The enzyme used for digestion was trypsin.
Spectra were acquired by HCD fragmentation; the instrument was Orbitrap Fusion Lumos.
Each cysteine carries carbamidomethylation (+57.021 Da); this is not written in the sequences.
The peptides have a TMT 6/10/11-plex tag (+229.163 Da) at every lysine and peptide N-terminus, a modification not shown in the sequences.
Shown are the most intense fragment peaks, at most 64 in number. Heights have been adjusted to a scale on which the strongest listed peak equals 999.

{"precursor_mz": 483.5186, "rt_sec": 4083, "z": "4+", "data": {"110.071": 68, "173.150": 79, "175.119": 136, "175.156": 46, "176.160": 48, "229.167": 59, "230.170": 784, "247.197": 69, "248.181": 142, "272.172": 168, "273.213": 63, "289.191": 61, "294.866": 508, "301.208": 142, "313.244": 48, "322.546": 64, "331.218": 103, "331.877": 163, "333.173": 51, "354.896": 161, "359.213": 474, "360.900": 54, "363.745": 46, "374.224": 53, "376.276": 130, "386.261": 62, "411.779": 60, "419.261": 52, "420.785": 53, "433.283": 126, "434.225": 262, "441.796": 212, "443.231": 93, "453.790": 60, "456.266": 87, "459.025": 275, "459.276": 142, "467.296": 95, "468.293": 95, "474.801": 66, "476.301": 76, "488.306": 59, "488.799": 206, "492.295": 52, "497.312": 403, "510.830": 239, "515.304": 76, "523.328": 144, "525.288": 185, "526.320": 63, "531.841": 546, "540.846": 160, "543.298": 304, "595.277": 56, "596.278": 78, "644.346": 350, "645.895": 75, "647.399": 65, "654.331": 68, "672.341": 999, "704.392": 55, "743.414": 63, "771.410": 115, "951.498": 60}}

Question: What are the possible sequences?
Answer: EPSEVPT(+79.97)PKRPR
How sure: very high, 99%

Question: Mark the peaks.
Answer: y(1) = 175.12, intact tag = 230.17, y(2) = 272.17, y(5)³⁺ = 294.87, a(1) = 331.22, b(1) = 359.21, y(5)-NH3²⁺ = 433.28, y(5)²⁺ = 441.80, b(2) = 456.27, precursor-H3PO4⁴⁺ = 459.03, precursor-H3PO4⁴⁺ isotope = 459.28, a(3) = 515.30, b(3)-H2O = 525.29, y(7)-H3PO4²⁺ = 531.84, b(3) = 543.30, a(4) = 644.35, y(9)-H3PO4²⁺ = 645.90, b(4)-H2O = 654.33, b(4) = 672.34, a(5) = 743.41, b(5) = 771.41, b(7)-H3PO4 = 951.50

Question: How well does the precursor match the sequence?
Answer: Calculated m/z: 483.5184; error: +0.5 ppm.

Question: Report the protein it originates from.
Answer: High mobility group protein HMG-I/HMG-Y (Hmga1, P17095), residues 47 to 58 (other genes whose proteins hold it: 1).